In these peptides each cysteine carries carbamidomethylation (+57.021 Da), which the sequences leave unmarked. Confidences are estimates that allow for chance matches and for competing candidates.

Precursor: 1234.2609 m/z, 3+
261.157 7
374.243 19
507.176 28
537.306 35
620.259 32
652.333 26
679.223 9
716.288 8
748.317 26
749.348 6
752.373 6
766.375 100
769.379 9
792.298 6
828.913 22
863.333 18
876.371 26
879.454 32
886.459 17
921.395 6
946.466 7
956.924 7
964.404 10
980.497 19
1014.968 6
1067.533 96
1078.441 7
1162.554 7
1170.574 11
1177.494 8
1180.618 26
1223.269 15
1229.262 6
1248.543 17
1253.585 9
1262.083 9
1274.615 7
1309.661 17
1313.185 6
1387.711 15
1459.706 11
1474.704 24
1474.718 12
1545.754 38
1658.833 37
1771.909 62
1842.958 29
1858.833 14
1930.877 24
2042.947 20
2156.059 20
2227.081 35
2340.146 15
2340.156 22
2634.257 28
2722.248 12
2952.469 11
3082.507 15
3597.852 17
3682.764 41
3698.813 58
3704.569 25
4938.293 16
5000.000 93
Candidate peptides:
1. EDFDIQQSDVALLALLACCTQEISTLNDYLNK (fairly confident, 90%)
2. DEFDIQQSDVALLALLACCTQEISTLNDYLNK (doubtful, 5%)
These differ by one swap of neighbours.
Theoretical neutral mass: 3699.7648 Da; Precursor mass error: -1.1 ppm; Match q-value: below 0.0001
Peaks accounted for, assuming the first: 261.157 (y2), 374.243 (y3), 537.306 (y4), 652.333 (y5), 766.375 (y6), 879.454 (y7), 980.497 (y8), 1067.533 (y9), 1180.618 (y10), 1309.661 (y11), 1858.833 (y15), 2042.947 (y17), 2156.059 (y18), 2227.081 (y19), 2340.156 (y20), 1170.574 (y20^2), 507.176 (b4), 620.259 (b5), 748.317 (b6), 876.371 (b7), 1078.441 (b9), 1177.494 (b10), 1248.543 (b11), 1474.704 (b13), 1545.754 (b14), 1658.833 (b15), 1771.909 (b16), 1842.958 (b17), 2634.257 (b23), 749.348 (y6-NH3), 921.395 (y15-NH3^2), 956.924 (y16-NH3^2)

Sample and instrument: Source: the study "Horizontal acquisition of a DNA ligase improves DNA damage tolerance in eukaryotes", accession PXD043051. The specimen is from Adineta vaga. Enzymatic digestion was performed using trypsin. Acquired on timsTOF Pro.